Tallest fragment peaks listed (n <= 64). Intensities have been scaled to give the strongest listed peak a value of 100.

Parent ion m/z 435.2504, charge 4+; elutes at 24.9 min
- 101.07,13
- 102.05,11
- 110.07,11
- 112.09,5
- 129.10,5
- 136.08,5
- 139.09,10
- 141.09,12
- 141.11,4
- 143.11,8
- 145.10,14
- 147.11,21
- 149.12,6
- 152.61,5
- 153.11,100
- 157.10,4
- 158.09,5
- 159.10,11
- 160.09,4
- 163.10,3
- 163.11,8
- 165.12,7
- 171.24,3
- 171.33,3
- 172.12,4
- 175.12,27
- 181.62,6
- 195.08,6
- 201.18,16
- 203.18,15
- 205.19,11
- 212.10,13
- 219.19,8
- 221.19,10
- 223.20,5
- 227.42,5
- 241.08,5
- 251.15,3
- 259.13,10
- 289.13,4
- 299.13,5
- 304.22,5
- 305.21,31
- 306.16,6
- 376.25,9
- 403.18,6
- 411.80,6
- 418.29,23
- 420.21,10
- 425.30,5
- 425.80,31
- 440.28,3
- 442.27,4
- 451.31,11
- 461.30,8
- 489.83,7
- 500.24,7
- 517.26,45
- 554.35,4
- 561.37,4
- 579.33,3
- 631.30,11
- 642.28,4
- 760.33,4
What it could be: {"[+304.2054]-LK[+304.2054]QENPNMR": "near certain, 99%"}
Formula: C60[13C]14H128N22[15N]2O21S; Mass error: -5.3 ppm; Matched intensity: 38%; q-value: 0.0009; Precursor neutral mass: 1736.972 Da; Order not shown by the fragments: none
Peaks accounted for: {"y1": 175.12, "y2": 306.16, "y3": 420.21, "y4": 517.26, "y4^2": 259.13, "y5": 631.30, "y6": 760.33, "b1": 418.29, "b2^2": 425.80, "b3^2": 489.83, "b4^2": 554.35, "y1-17": 158.09, "y2-17": 289.13, "y3-17": 403.18, "y4-17": 500.24, "immonium Q": 101.07, "immonium E": 102.05, "immonium R-17": 112.09, "tag ion": 305.21}

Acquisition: The material is from Capra hircus. Recorded for this sample: strain: Anhui white goat; material: ovary; itraq mix: prepubertal and pubertal ovaries. The peptides result from digestion with trypsin. Measurements were performed with Q Exactive HF as the instrument.